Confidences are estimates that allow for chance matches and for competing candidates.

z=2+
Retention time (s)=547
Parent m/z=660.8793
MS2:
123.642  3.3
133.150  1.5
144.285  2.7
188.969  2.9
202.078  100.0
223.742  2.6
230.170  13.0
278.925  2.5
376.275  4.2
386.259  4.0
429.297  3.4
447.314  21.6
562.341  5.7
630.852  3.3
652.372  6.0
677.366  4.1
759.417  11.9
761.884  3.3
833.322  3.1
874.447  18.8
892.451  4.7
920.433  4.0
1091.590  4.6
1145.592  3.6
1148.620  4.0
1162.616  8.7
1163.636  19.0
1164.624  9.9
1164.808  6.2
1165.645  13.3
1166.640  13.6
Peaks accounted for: 447.314 -> y2; 874.447 -> b6; 230.170 -> whole tag; 759.417 -> b5; 652.372 -> parent-NH3 2+; 562.341 -> y3; 892.451 -> y6; 376.275 -> y1; 677.366 -> y4; 429.297 -> b2
Proposed sequence: AK(+229.16)NTDDAK(+229.16)
Assignment confidence: confident
Other possibilities: none
Modified residues: a TMT 6/10/11-plex tag on K2 and a TMT 6/10/11-plex tag on K8
Formula: C50[13C]8H99N13[15N]2O19
Intensity explained: 30%
Backbone bonds with an ion: 5 of 7
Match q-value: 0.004
Neutral mass: 1319.744 Da
Residues the ladder does not order: A1-K2, N3-T4

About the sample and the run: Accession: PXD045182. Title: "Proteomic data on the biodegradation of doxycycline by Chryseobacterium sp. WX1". This sample is of Chryseobacterium sp. P567 origin. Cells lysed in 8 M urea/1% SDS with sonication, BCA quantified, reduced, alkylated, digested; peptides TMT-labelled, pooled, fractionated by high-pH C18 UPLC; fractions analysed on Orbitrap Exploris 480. Sample details: strain: WX1; material: cells; time: 24 h; medium: doxycycline degradation medium. Digestion protease: trypsin. Acquisition details: instrument Orbitrap Exploris 480, fragmentation HCD.